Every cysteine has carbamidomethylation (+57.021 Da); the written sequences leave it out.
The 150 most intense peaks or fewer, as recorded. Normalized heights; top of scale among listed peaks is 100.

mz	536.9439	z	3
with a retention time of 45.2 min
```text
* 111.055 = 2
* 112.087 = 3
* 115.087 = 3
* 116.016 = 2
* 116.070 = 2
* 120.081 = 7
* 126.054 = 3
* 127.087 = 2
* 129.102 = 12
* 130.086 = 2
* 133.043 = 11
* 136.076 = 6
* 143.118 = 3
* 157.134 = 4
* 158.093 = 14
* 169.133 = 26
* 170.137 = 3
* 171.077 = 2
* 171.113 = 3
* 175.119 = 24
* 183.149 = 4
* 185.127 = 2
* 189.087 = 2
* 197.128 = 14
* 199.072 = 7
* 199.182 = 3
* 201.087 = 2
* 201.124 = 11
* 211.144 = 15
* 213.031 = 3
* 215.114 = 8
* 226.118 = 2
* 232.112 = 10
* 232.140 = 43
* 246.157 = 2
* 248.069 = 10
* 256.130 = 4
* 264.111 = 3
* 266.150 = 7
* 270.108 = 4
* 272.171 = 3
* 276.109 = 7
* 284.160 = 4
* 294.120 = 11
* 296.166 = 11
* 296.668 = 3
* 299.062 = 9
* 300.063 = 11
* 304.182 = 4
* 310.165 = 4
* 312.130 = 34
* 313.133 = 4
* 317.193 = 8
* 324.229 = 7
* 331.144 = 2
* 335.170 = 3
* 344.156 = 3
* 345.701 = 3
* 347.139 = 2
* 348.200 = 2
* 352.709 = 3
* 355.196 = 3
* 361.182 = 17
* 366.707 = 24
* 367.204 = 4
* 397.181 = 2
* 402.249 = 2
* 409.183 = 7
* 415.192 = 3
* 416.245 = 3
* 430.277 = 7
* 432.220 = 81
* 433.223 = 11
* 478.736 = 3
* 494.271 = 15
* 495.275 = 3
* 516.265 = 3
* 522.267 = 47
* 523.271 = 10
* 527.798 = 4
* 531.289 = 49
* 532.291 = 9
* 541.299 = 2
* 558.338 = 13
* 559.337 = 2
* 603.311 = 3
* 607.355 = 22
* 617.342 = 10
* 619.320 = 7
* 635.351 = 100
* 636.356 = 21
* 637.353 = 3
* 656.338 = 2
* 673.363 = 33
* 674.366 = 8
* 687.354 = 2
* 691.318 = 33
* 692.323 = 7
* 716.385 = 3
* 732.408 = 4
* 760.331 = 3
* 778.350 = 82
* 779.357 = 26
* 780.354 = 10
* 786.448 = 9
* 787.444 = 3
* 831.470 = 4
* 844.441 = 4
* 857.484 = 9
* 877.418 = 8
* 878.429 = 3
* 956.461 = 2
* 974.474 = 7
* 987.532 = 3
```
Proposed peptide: SSHPLIPVSCVAEGR
P(correct): 99%
Could also be: none
Modified residues: only the fixed ones; Elemental formula: C68H113N21O22S; Precursor error: +0.6 ppm; Explained intensity: 74%; From protein: Actin-modulator (DPMN_118095, A0A9D4JQT0); Residues: 341-355; Taxon: Dreissena polymorpha
Fragment annotation: imm R-NH3 = 112.09, imm C(cam) = 133.04, int. VA-CO = 143.12, y1-NH3 = 158.09, int. PV-CO = 169.13, int. PV-CO+i = 170.14, int. VA = 171.11, y1 = 175.12, int. PL-CO = 183.15, int. PV = 197.13, int. AE = 201.09, int. PL = 211.14, y2-NH3 = 215.11, y2 = 232.14, int. SC = 248.07, y5^2 = 266.15, int. PVS = 284.16, b3-H2O = 294.12, b3 = 312.13, b3+i = 313.13, int. PLI = 324.23, int. CVA = 331.14, y3-NH3 = 344.16, int. VSC = 347.14, int. HPL = 348.20, y3 = 361.18, b7^2 = 366.71, b4 = 409.18, y4-NH3 = 415.19, y4 = 432.22, y4+i = 433.22, y9-H2O^2 = 478.74, a5 = 494.27, a5+i = 495.28, b5 = 522.27, b5+i = 523.27, y5 = 531.29, y5+i = 532.29, a6 = 607.36, b6-H2O = 617.34, b6 = 635.35, b6+i = 636.36, y6 = 691.32, y6+i = 692.32, b7 = 732.41, y7 = 778.35, y7+i = 779.36, y7+2i = 780.35, b8 = 831.47, y8 = 877.42, y8+i = 878.43, y9-H2O = 956.46, y9 = 974.47
Probably mixed in: ESAIDQLAAR, charge 2, m/z 537.28; its peaks: y2 = 246.16, y3 = 317.19, y4 = 430.28, y5 = 558.34, y6 = 673.36, y7 = 786.45, y8 = 857.48

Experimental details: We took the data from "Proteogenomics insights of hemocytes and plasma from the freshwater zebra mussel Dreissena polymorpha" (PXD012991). Origin (species): Dreissena polymorpha. Peptides were generated by digestion with trypsin. Instrument for these spectra: Q Exactive.